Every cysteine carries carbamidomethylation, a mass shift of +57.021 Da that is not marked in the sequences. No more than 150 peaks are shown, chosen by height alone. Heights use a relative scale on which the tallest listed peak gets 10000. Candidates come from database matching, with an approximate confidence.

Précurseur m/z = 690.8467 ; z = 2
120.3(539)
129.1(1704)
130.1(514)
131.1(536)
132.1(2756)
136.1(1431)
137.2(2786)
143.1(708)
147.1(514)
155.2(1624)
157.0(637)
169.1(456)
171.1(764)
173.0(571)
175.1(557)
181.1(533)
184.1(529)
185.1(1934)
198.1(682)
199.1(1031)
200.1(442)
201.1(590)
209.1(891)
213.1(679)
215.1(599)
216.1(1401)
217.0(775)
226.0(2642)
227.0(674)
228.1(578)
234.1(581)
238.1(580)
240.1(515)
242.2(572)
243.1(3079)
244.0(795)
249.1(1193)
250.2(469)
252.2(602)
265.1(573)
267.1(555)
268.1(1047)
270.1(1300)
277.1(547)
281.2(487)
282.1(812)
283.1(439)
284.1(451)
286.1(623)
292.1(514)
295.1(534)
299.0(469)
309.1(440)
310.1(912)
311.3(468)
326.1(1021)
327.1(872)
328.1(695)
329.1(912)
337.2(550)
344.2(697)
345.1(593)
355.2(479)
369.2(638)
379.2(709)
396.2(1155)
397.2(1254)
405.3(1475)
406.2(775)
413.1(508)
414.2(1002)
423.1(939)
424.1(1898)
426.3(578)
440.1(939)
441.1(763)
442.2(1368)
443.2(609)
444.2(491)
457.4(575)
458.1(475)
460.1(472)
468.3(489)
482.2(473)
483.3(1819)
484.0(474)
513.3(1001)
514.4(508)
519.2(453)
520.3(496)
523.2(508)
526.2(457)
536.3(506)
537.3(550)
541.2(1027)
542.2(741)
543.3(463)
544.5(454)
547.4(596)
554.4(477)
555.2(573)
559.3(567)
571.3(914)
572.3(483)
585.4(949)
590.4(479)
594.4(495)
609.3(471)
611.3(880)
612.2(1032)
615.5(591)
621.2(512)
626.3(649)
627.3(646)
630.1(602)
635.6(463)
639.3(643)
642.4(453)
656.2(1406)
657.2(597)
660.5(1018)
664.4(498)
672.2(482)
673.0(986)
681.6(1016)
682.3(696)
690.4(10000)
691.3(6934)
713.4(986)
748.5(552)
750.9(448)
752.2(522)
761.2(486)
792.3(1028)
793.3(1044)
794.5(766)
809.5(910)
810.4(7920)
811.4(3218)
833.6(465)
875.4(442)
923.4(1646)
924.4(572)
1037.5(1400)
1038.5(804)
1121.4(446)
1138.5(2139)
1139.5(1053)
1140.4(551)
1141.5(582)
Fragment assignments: 155.2 = y1 +K(+8), 270.1 = y2 +D, 369.2 = y3 +V, 483.3 = y4 +N, 612.2 = y5 +E, 713.4 = y6 +T, 810.4 = y7 +P, 923.4 = y8 +L, 1037.5 = y9 +N, 1138.5 = y10 +T, 243.1 = b2 +NQ, 344.2 = b3 +T, 571.3 = b5 +NL, 137.2 = y1-H2O, 252.2 = y2-H2O, 793.3 = y7-NH3, 226.0 = b2-NH3, 326.1 = b3-H2O, 440.1 = b4-H2O, 215.1 = a2, 811.4 = y7 M+1, 924.4 = y8 M+1, 1038.5 = y9 M+1, 1139.5 = y10 M+1
First choice: NQTNLPTENVDK(+8) [99%]
Modified residues: a heavy SILAC label on K12; Formula: C50[13C]6H93N15[15N]2O23; Calculated monoisotopic mass: 1379.6772 Da; Precursor error: +1.2 ppm; Source protein: TRPM8 channel-associated factor 1 (TCAF1, Q9Y4C2); Location: 854-865; Measured neutral mass: 1379.679 Da; Residues the ladder does not order: N1-Q2

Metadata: This one is from Homo sapiens. Instrument: Orbitrap Fusion. Fragment tolerance: 0.5 m/z.